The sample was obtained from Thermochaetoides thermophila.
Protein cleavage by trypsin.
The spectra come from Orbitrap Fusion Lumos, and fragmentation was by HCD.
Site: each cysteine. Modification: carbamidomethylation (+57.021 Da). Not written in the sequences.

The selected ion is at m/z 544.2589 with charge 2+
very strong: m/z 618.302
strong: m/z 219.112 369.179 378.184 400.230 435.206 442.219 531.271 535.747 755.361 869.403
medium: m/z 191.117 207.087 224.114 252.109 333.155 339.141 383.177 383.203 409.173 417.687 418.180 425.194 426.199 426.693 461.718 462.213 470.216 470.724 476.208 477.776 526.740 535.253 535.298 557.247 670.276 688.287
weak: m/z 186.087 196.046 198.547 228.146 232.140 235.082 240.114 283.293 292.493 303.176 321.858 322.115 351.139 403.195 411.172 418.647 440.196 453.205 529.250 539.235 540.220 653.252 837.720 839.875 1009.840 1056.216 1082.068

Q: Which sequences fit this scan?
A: FANHSMPAGR (99%)

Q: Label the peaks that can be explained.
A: y2 (232.140), y3 (303.176), y4 (400.230), y5 (531.271), y6 (618.302), y7 (755.361), y7^2 (378.184), y8 (869.403), y8^2 (435.206), y9^2 (470.724), b2 (219.112), b3 (333.155), b4 (470.216), b5 (557.247), b6 (688.287), y4-17 (383.203), y7-18^2 (369.179), y8-18^2 (426.199), y8-17^2 (426.693), y9-18^2 (461.718), y9-17^2 (462.213), b5-18 (539.235), b5-17 (540.220), b6-18 (670.276), a2 (191.117), a4 (442.219), a5 (529.250), p-18^2 (535.253), p-17^2 (535.747), internal AN (186.087), internal NH-28 (224.114), internal NH (252.109), internal NHS (339.141)

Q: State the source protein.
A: Serine-threonine rich protein (CTHT_0037230, G0S7W5, Chaetomium thermophilum), residues 656 to 665.

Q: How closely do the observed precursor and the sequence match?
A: By calculation the m/z is 544.2587, which means an error of +0.3 ppm.

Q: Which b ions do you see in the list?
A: b2, b3, b4, b5 and b6.